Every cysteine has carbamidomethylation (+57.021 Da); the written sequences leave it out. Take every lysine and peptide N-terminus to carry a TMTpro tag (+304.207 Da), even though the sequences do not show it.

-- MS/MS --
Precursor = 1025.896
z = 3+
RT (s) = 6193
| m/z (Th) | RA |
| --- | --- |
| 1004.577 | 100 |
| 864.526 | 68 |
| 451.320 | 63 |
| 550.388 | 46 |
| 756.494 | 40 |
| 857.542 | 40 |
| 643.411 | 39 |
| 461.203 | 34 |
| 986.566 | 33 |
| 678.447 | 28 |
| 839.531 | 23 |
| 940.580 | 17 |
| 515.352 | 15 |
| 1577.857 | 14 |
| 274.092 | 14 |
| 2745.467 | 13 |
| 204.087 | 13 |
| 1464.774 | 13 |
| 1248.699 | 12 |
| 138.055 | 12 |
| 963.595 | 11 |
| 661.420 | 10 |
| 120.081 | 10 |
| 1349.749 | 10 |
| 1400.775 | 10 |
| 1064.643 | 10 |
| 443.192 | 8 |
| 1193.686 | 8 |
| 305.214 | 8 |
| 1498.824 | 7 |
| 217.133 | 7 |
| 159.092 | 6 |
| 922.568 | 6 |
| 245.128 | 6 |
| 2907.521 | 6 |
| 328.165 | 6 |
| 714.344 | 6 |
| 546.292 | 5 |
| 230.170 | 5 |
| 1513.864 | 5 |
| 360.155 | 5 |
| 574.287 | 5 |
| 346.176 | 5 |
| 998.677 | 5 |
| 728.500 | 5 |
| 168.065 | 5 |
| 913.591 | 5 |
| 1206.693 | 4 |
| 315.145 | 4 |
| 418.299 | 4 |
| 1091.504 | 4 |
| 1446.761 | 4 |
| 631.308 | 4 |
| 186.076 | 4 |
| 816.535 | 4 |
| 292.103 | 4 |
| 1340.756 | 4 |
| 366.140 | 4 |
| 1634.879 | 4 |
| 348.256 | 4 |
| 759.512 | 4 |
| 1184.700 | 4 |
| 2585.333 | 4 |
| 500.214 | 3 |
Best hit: PIQITM[Oxidation]PFTDIGTFETVWQVK, almost certain
Modified residues: oxidation on M6
Intensity explained: 83%
From protein: CB1 cannabinoid receptor-interacting protein 1 (Cnrip1, Q5M7A7)
Protein's organism: Rattus norvegicus
Neutral mass: 3074.666 Da
Specificity: one end was not made by the enzyme
Order not shown by the fragments: P1-I2, P7-F8
Identified fragments:
120.081,imm. F
159.092,imm. W
217.133,internal PF-CO
245.128,internal PF
305.214,intact tag
315.145,internal WQ
328.165,internal PFT-H2O
346.176,internal PFT
451.320,y1+
461.203,internal PFTD
515.352,b2+
550.388,y2+
574.287,internal PFTDI
631.308,internal PFTDIG
643.411,b3+
661.420,y3-NH3+
678.447,y3+
728.500,a4+
756.494,b4+
839.531,b5-H2O+
857.542,b5+
864.526,y4+
940.580,b6-CH4SO+
963.595,y5+
986.566,b6-H2O+
1004.577,b6+
1064.643,y6+
1184.700,b8-CH4SO+
1193.686,y7+
1248.699,b8+
1340.756,y8+
1349.749,b9+
1400.775,b10-CH4SO+
1446.761,b10-H2O+
1464.774,b10+
1498.824,y10+
1513.864,b11-CH4SO+
1577.857,b11+
1634.879,b12+

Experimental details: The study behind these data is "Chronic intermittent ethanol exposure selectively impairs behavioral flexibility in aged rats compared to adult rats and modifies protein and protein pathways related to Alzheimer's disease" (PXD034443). Sample from Rattus norvegicus. Sample details: material: hippocampus; time: aged (70 weeks old at start); tmt mix: ethanol gavage and water gavage rats; fraction: 14. The protein sample was treated with trypsin for digestion. The measurements were made on Q Exactive HF.